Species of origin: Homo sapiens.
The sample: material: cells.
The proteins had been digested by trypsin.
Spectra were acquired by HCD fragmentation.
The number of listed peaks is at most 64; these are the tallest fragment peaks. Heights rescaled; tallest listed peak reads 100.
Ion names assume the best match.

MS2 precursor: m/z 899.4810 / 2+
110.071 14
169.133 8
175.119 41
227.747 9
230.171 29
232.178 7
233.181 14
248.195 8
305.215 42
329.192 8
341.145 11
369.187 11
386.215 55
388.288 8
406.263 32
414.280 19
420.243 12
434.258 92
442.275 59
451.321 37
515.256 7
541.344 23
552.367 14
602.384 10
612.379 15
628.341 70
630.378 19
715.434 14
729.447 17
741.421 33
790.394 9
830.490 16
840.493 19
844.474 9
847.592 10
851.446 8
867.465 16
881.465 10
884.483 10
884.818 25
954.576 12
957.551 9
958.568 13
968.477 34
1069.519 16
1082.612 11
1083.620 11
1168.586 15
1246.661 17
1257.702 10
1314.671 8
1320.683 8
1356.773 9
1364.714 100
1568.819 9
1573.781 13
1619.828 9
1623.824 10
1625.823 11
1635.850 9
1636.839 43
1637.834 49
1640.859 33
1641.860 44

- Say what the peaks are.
  y1 +R	175.12
y3 +PG	329.19
y4 +G	386.22
y5 +E	515.26
y6 +L	628.34
y9 +PQD	968.48
y10 +T	1069.52
y11 +V	1168.59
y13 +PV	1364.71
b1 +[TMTpro]-E	434.26
b3 +PV	630.38
b4 +V	729.45
b5 +T	830.49
y4-NH3	369.19
a1	406.26
a3	602.38
PQD internal	341.15
tag ion	305.22

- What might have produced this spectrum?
  - [TMTpro]-EPVVTPQDLEGPGR, probability 0.90

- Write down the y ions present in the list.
  y1, y3, y4, y5, y6, y9, y10, y11 and y13.

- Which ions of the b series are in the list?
  b1, b3, b4 and b5.

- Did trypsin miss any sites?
  No site was missed.